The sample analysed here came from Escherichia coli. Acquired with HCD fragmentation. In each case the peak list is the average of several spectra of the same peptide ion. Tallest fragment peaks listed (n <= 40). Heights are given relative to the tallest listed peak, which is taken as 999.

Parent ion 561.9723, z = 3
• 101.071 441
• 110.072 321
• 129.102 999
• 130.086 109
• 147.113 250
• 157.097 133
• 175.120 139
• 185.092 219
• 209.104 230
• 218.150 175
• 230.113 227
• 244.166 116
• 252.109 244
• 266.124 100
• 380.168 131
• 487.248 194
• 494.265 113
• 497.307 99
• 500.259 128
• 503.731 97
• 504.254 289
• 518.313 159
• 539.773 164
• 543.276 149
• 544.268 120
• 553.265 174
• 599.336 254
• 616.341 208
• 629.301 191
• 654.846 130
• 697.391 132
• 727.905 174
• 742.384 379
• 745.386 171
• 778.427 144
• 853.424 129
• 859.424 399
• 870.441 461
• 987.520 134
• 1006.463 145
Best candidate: (+57.02)-ATKEPIKNEANNGLK (confidence 99%)
Modified residues: carbamidomethylation on the N-terminus
Chemical formula: C71H122N22O25
Intensity explained: 48%
Source protein: Peptidyl-prolyl cis-trans isomerase B (ppiB, P23869)
Taxon: Escherichia coli
Fragment ions: 129.102 [y1-H2O]; 101.071 [a1]; 859.424 [y8]; 599.336 [y11²⁺]; 147.113 [y1]; 230.113 [b2]; 616.341 [y6]; 487.248 [b4]; 727.905 [y13²⁺]; 745.386 [y7]; 778.427 [y14²⁺]; 987.520 [y9]; 697.391 [b6]; 654.846 [y12-H2O²⁺]; 494.265 [y9²⁺]; 130.086 [y1-NH3]